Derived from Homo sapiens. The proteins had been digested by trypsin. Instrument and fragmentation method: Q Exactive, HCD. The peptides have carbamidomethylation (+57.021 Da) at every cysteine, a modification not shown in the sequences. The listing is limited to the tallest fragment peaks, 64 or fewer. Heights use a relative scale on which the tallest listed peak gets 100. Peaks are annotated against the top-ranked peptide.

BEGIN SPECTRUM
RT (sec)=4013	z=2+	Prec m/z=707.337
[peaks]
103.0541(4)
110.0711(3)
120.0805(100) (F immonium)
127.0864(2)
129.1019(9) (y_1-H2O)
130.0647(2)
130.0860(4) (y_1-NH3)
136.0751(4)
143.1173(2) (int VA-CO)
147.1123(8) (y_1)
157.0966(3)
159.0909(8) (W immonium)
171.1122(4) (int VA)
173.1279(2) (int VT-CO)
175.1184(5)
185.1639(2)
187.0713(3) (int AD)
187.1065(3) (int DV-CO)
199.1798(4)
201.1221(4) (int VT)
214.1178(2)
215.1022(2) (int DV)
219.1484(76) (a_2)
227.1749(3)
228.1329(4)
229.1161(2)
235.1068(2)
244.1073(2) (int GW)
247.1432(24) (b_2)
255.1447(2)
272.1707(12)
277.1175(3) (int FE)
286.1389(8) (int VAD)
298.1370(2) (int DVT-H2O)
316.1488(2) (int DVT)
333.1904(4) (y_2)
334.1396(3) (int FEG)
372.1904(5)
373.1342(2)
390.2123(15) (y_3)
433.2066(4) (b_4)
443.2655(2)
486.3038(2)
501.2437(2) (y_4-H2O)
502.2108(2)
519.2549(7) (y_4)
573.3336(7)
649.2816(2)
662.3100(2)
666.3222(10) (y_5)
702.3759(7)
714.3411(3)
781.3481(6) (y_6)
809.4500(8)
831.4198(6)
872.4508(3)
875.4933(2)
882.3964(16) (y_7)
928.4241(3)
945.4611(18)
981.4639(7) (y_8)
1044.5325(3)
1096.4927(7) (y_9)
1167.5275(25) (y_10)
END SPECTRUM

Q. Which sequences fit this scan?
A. FVADVTDFEGWK
Posterior probability: 0.99